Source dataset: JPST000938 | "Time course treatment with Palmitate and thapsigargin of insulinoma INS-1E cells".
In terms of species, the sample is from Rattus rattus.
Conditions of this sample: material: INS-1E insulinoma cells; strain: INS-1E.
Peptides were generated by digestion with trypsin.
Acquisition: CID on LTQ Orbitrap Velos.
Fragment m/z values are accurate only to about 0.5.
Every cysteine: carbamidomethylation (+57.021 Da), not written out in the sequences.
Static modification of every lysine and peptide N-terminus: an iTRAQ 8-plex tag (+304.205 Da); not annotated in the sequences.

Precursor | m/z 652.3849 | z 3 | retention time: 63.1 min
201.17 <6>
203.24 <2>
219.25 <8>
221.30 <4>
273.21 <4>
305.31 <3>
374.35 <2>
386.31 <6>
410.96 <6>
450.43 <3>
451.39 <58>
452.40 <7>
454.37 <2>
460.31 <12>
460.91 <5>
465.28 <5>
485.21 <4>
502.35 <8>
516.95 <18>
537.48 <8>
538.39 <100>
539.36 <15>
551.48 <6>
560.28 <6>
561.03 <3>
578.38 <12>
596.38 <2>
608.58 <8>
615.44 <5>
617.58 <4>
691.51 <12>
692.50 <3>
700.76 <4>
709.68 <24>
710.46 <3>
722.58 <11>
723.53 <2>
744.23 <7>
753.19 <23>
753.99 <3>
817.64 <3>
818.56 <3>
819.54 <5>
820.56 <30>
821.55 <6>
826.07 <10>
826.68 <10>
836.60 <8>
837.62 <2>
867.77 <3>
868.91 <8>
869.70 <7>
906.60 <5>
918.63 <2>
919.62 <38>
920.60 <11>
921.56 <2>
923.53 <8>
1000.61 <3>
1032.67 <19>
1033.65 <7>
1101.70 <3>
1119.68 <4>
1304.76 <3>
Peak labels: 451.39: y1 +K, 538.39: y2 +S, 722.58: y4 +AL, 836.60: y5 +N, 923.53: y6 +S, 465.28: b1 +C, 578.38: b2 +I, 691.51: b3 +I, 820.56: b4 +E, 919.62: b5 +V, 460.31: b5^2+, 1032.67: b6 +L, 516.95: b6^2+, 1119.68: b7 +S, 617.58: b8^2+ +N, 1304.76: b9 +A, 709.68: b10^2+ +L, 753.19: b11^2+ +S, 819.54: y5-NH3, 906.60: y6-NH3, 1101.70: b7-H2O, 452.40: y1 isotope, 539.36: y2 isotope, 692.50: b3 isotope, 723.53: y4 isotope, 821.55: b4 isotope, 837.62: y5 isotope, 920.60: b5 isotope, 1033.65: b6 isotope
Leading candidate: CIIEVLSNALSK [almost certain, 99%]
Calculated monoisotopic mass: 1954.1383 Da; Matched intensity: 73%; Bond coverage: 11 of 11; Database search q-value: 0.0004; From protein: Secretogranin-1 (Chgb, O35314); Precursor neutral mass: 1954.133 Da